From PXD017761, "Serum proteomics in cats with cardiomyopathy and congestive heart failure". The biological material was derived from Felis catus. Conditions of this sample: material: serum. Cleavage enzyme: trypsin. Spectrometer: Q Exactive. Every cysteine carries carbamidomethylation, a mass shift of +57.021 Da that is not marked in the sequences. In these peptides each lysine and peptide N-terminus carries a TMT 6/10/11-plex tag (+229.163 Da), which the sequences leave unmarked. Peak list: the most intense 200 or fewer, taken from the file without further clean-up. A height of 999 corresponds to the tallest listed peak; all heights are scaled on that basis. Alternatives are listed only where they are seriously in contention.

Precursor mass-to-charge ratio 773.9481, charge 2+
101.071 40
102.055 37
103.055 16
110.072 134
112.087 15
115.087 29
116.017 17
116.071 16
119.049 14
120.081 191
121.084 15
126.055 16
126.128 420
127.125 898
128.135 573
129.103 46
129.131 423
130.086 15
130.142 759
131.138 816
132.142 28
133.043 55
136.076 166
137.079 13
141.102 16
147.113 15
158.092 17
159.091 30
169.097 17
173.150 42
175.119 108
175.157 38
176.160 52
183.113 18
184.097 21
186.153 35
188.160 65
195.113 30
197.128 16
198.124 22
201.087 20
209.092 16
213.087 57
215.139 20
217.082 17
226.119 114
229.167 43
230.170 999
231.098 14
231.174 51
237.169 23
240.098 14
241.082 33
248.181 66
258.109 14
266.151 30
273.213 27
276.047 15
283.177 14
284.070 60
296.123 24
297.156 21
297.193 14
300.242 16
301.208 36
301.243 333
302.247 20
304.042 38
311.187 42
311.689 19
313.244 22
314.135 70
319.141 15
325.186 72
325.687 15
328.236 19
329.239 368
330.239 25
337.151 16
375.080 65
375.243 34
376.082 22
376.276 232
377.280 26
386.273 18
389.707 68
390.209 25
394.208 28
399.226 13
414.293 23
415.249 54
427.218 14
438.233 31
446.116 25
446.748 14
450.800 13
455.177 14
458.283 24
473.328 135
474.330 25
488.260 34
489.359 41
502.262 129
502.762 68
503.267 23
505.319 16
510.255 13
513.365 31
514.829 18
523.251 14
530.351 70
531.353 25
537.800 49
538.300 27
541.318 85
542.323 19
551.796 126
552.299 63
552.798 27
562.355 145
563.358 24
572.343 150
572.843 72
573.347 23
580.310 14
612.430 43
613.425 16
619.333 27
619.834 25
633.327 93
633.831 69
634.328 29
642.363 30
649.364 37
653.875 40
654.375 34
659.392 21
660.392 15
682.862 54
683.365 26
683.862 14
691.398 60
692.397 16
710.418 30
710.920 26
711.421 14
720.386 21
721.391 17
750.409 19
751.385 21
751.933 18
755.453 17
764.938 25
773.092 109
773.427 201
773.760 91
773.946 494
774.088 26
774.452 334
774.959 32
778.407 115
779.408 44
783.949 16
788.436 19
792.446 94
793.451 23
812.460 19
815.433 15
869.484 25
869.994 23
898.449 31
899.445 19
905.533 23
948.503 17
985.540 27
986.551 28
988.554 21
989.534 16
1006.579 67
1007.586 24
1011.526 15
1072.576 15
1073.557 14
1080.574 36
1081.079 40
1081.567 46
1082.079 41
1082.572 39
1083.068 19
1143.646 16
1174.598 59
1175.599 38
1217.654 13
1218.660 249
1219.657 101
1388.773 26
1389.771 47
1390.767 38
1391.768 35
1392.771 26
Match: VPDTITEWK (prob. 0.99)
Mods: only the fixed ones
Precursor mass error: +0.5 ppm
Bond coverage: 7 of 8
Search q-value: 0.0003
Neutral mass: 1545.882 Da
What each peak is:
102.055,immonium E
126.128,reporter
127.125,reporter
128.135,reporter
129.131,reporter
130.142,reporter
131.138,reporter
132.142,reporter iso1
159.091,immonium W
230.170,cleaved tag
231.174,cleaved tag iso1
296.123,internal PDT-H2O
301.243,a1
302.247,a1 iso1
314.135,internal PDT
329.239,b1
330.239,b1 iso1
376.276,y1
377.280,y1 iso1
427.218,internal PDTI
541.318,b3
542.323,b3 iso1
562.355,y2
563.358,y2 iso1
642.363,b4
691.398,y3
692.397,y3 iso1
755.453,b5
764.938,precursor-H2O²⁺
773.946,precursor²⁺
774.452,precursor²⁺ iso1
774.959,precursor²⁺ iso2
792.446,y4
793.451,y4 iso1
905.533,y5
985.540,b7
986.551,b7 iso1
1006.579,y6
1007.586,y6 iso1
1218.660,y8
1219.657,y8 iso1